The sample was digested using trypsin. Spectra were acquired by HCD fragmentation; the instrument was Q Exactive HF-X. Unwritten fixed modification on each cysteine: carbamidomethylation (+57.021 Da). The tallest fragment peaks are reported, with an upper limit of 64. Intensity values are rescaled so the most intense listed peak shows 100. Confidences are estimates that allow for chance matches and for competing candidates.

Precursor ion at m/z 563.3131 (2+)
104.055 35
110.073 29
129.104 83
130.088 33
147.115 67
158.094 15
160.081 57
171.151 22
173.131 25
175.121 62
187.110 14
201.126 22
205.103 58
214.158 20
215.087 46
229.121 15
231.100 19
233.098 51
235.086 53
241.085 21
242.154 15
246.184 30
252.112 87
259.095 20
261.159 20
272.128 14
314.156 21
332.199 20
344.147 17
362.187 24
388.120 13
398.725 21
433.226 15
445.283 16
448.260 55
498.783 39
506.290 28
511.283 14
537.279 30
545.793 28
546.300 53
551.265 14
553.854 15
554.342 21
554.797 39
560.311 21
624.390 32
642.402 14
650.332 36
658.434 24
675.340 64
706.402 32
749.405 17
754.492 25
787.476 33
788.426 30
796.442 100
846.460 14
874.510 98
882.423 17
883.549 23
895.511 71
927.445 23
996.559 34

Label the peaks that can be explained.
y1 +R (175.12) | y6 (658.43) | y7 +E (787.48) | y8 +S (874.51) | y9^2 +H (506.29) | b2 +NH (252.11) | y1-NH3 (158.09) | b2-NH3 (235.09) | b8-H2O (846.46) | prec-NH3^2 (554.80) | imm. H (110.07)

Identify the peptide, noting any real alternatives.
- NHSEGLILSR (confidence 0.99)

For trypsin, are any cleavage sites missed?
No missed sites.

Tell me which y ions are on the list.
y1, y6, y7, y8 and y9.

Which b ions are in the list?
b2.

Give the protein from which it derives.
Glycoside hydrolase family 31 protein (MX635_02920, A0AAW8R6A4, Carnobacterium divergens), residues 371 to 380; number of other genes with the same peptide: 1.